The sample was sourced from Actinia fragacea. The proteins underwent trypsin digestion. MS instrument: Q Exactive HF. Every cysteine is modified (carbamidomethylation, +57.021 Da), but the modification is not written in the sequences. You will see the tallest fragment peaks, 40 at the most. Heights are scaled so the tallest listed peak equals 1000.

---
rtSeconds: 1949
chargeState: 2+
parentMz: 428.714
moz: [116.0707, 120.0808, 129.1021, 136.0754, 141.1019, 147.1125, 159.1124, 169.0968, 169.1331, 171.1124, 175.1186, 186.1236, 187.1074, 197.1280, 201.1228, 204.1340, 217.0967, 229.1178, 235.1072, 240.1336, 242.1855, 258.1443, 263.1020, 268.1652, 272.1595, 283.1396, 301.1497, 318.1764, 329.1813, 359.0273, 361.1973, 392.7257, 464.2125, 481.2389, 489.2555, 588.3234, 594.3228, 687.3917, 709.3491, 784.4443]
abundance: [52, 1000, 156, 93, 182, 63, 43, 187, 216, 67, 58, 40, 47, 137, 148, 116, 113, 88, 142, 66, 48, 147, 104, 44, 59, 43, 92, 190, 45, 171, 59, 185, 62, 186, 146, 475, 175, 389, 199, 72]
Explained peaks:
y1 +K 147.1125
y2 +G 204.1340
y3 +N 318.1764
y4 +Y 481.2389
y5 +I 594.3228
y6 +D 709.3491
b2 +FD 263.1020
y1-H2O 129.1021
y2-H2O 186.1236
y2-NH3 187.1074
y3-NH3 301.1497
y4-NH3 464.2125
a2 235.1072
DI-CO internal 201.1228
DI internal 229.1178
F immonium 120.0808
Y immonium 136.0754
Suggested sequence: FDIYNGK
Confidence: secure
Modified residues: none
Calculated monoisotopic mass: 855.4127 Da
Protein match: Multifunctional fusion protein (LOC116293545, A0A6P8HW32)
Order not shown by the fragments: none